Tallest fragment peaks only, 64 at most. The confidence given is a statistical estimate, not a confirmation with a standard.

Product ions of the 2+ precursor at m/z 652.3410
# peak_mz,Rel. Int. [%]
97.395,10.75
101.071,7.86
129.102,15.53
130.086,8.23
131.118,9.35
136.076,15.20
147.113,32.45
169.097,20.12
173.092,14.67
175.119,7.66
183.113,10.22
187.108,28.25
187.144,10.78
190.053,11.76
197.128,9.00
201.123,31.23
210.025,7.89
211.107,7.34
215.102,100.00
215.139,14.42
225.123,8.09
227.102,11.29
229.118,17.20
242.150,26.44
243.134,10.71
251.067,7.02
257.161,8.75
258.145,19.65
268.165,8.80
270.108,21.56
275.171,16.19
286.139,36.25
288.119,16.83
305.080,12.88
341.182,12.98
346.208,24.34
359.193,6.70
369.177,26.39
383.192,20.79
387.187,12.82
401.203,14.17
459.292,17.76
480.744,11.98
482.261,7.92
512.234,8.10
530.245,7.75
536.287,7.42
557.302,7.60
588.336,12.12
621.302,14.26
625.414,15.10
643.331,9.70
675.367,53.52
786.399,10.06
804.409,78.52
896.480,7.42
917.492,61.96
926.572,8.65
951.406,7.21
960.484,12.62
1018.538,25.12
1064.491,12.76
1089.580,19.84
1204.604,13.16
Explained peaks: 147.113 [y1 +K], 275.171 [y2 +Q], 346.208 [y3 +A], 459.292 [y4 +L], 588.336 [y5 +E], 675.367 [y6 +S], 804.409 [y7 +E], 917.492 [y8 +L], 1018.538 [y9 +T], 1089.580 [y10 +A], 1204.604 [y11 +D], 215.102 [b2 +VD], 286.139 [b3 +A], 387.187 [b4 +T], 129.102 [y1-H2O], 130.086 [y1-NH3], 257.161 [y2-H2O], 786.399 [y7-H2O], 536.287 [y10-H2O++], 369.177 [b4-H2O], 482.261 [b5-H2O], 187.108 [a2], 258.145 [a3], 359.193 [a4], 643.331 [precursor-H2O++], 173.092 [internal AT], 187.144 [internal TL-CO], 197.128 [internal TL-H2O], 215.139 [internal TL], 225.123 [internal LE-H2O], 243.134 [internal LE], 270.108 [internal DAT-H2O], 288.119 [internal DAT], 401.203 [internal DATL], 101.071 [imm. Q]
Peptide: VDATLESELAQK (almost certain)
Chemical formula: C55H94N14O22
Precursor mass error: +0.6 ppm
Explained intensity: 68%
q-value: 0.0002
Stretches of unproven order: none

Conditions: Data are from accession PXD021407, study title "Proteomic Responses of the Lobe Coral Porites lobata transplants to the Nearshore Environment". The sample comes from Porites lobata. Proteins were proteolysed with trypsin. Instrument used: Q Exactive. Fragmentation used: HCD.